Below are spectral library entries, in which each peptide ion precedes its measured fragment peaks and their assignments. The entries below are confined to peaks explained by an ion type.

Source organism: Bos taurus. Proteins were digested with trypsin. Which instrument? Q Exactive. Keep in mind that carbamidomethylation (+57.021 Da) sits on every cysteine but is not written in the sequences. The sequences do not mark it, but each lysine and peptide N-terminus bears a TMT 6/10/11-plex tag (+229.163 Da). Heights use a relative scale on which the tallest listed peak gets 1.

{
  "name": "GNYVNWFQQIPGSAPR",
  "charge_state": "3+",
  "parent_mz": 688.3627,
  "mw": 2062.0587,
  "masses": [101.071,120.081,136.076,155.082,159.092,175.119,230.170,242.113,255.145,272.171,276.134,292.661,487.262,536.302,564.297,584.314,663.365,697.398,777.409,825.457,935.493,953.519,963.485],
  "heights": [0.120,1.000,0.178,0.113,0.974,0.091,0.294,0.092,0.223,0.090,0.102,0.103,0.106,0.155,0.326,0.982,0.282,0.150,0.695,0.129,0.124,0.165,0.197],
  "annotation": ["immonium Q","immonium F","immonium Y","int PG","immonium W","y1","intact tag","int PGS","y2-NH3","y2","int FQ","y6++","y5","a3","b3","y6","b4","y7","b5","y8","a6","y9","b6"]
}
Confidence in the match: firm